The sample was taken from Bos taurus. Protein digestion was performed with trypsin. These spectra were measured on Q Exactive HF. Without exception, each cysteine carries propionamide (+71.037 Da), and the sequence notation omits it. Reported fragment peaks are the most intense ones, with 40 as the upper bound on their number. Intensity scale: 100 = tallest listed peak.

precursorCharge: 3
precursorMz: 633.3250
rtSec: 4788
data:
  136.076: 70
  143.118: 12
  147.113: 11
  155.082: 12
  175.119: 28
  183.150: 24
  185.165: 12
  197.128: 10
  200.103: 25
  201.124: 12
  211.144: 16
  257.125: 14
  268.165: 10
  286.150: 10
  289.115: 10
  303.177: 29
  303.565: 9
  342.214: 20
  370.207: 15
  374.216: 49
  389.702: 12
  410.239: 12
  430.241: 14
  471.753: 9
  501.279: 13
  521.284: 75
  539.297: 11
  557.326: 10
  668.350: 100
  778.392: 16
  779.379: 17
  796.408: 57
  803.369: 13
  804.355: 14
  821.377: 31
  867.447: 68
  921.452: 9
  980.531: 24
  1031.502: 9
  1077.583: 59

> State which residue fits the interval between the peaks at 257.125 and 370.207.
The difference is 113.082, which corresponds to leucine or isoleucine (L/I), residue mass 113.084.

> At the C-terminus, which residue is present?
R (arginine).

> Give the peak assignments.
y1 +R = 175.119; y3 +GA = 303.177; y4 +A = 374.216; y5 +F = 521.284; y6 +F = 668.350; y7 +Q = 796.408; y8 +A = 867.447; y9 +L = 980.531; y10 +P = 1077.583; y10(2+) = 539.297; b3 +GAA = 200.103; b4 +G = 257.125; b5 +L = 370.207; b9 = 821.377; y3-NH3 = 286.150; y7-NH3 = 779.379; b9-H2O = 803.369; b9-NH3 = 804.355; a5 = 342.214; internal PL-CO = 183.150; internal LS = 201.124; internal PL = 211.144; internal SSN = 289.115; internal PLAQ = 410.239; imm(Y) = 136.076

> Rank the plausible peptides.
GAAGLSSNYPLAQFFAGAR (0.99)

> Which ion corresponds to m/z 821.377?
The peak at m/z 821.377 is assigned to b9, which represents the first 9 residues (GAAGLSSNY), charge 1+.

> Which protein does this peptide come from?
Acyl-CoA dehydrogenase family member 10 (LOC511425, A0AAA9TJ26), residues 1078 to 1096.

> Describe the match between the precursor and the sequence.
The calculated m/z is 633.3234, so the error is +2.6 ppm.

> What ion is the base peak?
m/z 668.350 = y6; the last 6 residues (FFAGAR), charge 1+.